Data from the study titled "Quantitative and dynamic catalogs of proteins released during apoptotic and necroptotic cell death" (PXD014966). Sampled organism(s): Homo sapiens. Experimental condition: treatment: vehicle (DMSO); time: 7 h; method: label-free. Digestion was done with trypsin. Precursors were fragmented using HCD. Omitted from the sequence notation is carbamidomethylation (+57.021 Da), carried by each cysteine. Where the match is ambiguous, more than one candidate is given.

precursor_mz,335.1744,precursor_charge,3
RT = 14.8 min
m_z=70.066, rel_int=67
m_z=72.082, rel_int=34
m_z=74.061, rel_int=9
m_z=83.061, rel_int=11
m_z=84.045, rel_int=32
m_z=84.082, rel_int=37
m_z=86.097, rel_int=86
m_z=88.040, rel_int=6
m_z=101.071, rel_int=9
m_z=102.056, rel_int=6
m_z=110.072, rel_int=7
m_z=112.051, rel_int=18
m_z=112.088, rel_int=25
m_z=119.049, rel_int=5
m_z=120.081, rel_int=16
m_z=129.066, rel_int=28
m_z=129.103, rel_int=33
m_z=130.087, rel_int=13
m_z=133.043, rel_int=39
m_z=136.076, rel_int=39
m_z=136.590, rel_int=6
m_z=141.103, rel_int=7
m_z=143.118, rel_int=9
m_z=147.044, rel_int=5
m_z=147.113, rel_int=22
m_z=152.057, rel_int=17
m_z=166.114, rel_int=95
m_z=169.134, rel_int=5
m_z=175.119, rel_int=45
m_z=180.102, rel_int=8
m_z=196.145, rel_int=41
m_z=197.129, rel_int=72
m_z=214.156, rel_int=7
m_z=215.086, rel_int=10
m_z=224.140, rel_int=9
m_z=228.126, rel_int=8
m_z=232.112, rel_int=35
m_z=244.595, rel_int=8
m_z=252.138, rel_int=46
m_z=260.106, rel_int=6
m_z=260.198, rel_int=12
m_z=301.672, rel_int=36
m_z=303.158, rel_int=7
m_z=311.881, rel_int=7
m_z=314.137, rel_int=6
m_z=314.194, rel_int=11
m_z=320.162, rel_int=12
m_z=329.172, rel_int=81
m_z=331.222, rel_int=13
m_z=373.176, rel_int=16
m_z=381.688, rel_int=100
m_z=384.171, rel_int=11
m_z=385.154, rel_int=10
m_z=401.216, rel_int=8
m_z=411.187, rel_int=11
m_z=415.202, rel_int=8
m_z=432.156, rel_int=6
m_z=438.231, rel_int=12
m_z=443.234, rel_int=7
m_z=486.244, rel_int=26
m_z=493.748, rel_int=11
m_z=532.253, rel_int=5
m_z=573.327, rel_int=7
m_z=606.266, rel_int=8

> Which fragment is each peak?
175.12 [y1], 331.22 [y2], 166.11 [y2++], 252.14 [y4++], 301.67 [y5++], 381.69 [y6++], 438.23 [y7++], 415.20 [b7++], 314.19 [y2-NH3], 486.24 [y4-NH3], 373.18 [y6-NH3++], 224.14 [b2-H2O], 384.17 [b3-H2O], 385.15 [b3-NH3], 101.07 [a1], 214.16 [a2], 329.17 [parent-H2O+++], 232.11 [int(CV-CO)], 260.11 [int(CV)], 432.16 [int(CVGD)], 72.08 [immonium V], 84.05 [immonium Q-NH3], 86.10 [immonium L/I], 88.04 [immonium D], 112.09 [immonium R-NH3], 133.04 [immonium C(cam)]

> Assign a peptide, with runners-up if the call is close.
QICVGDRR
Estimated probability: 0.99
Close rivals: n/a

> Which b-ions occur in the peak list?
b7.